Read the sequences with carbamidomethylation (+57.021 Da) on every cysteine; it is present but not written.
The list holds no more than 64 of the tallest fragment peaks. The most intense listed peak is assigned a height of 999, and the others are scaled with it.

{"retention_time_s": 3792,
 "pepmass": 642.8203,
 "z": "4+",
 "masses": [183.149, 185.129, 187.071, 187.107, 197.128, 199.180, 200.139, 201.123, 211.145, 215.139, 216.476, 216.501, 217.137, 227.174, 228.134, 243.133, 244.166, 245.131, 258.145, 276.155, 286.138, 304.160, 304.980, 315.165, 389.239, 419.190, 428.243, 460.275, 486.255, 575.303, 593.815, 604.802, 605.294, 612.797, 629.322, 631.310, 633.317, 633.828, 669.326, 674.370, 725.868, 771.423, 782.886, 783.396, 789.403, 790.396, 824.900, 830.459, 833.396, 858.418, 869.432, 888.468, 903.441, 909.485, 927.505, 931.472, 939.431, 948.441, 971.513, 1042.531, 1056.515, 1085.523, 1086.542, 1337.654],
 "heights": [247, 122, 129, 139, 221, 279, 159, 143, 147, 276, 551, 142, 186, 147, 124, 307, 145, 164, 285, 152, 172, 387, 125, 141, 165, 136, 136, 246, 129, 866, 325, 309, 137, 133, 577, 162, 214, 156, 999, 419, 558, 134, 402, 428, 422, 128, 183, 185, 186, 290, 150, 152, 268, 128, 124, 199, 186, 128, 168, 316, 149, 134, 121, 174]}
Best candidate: IEEHFGRPIEELNTNDVDALEK
Conf.: 99%
Also possible: n/a
Formula: C111H174N30O40 | Share of listed intensity explained: 49% | Bond coverage: 13 of 21 | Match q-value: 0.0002
Assignments: 183.15: PI-CO internal, 185.13: AL internal, 187.07: DA internal, 200.14: LN-CO internal, 211.15: PI internal, 215.14: a2, 228.13: LN internal, 243.13: b2, 258.15: y2-H2O, 276.16: y2, 286.14: VDA internal, 389.24: y3, 460.28: y4, 575.30: y5, 604.80: b10++, 669.33: b11++, 674.37: y6, 725.87: b12++, 782.89: b13++, 789.40: y7, 824.90: b14-NH3++, 869.43: b7, 903.44: y8, 939.43: b16-NH3++, 1337.65: b11

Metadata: The proteins underwent trypsin digestion. Setup: Q Exactive HF-X, HCD.